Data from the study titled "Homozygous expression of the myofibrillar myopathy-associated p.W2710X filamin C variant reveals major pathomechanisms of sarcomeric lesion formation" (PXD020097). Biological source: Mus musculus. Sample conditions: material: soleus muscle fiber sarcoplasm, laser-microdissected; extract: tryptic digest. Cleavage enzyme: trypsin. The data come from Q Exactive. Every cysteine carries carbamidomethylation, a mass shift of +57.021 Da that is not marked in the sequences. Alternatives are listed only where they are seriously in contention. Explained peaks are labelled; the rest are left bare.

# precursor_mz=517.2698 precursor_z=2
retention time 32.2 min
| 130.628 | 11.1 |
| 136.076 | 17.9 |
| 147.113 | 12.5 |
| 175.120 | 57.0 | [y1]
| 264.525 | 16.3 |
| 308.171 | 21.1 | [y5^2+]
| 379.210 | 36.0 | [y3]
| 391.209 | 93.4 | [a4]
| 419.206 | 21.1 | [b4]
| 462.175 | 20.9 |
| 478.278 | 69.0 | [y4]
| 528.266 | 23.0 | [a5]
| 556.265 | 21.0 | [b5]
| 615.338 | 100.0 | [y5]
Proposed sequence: (-17.03)-QLGHHVGFR - 99%
Monoisotopic mass: 1032.5253 Da
Error: -0.3 ppm
Matched intensity: 85%
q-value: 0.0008
Protein match: Nebulin (Neb, A0A571BF58)
Position in protein: 4254-4262
Organism: Mus musculus
Residues the ladder does not order: Q1-H4, G7-F8